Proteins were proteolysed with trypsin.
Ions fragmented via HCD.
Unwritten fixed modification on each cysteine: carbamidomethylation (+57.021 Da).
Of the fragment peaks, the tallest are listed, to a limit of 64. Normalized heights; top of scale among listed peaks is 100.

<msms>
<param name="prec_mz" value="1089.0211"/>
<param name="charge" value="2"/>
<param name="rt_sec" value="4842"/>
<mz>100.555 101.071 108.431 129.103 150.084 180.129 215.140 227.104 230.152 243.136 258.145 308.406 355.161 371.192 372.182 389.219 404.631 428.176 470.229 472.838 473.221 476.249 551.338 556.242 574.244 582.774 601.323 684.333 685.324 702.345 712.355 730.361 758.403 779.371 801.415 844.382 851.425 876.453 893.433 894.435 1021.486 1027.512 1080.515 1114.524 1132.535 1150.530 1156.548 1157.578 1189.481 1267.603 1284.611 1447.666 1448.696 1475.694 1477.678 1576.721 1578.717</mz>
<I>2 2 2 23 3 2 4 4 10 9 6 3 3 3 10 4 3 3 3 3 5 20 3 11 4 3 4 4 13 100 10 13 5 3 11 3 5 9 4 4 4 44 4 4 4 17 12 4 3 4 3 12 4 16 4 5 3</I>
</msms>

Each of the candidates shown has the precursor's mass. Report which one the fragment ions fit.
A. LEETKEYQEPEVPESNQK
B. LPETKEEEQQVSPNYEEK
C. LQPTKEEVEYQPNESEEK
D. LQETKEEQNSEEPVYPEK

Option A: LEETKEYQEPEVPESNQK. Matches among the b and y ions: 18 for A, 1 for B, 0 for C and 1 for D.

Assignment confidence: 0.99
Peak annotations: y3 (389.219); y4 (476.249); y6 (702.345); y7 (801.415); y9 (1027.512); y10 (1156.548); y11 (1284.611); y12 (1447.666); y13 (1576.721); b2 (243.136); b3 (372.182); b4 (473.221); b5 (601.323); b6 (730.361); b7 (893.433); b8 (1021.486); b9 (1150.530); b12 (1475.694); y1-H2O (129.103); y2-NH3 (258.145); y6-H2O (684.333); y6-NH3 (685.324); y11-NH3 (1267.603); y15-H2O++ (894.435); b6-H2O (712.355); b9-H2O (1132.535); a2 (215.140); prec-NH3++ (1080.515); internal EP (227.104); internal TK (230.152); internal QEP (355.161); internal PESN (428.176); internal PESNQ (556.242); imm(Q) (101.071)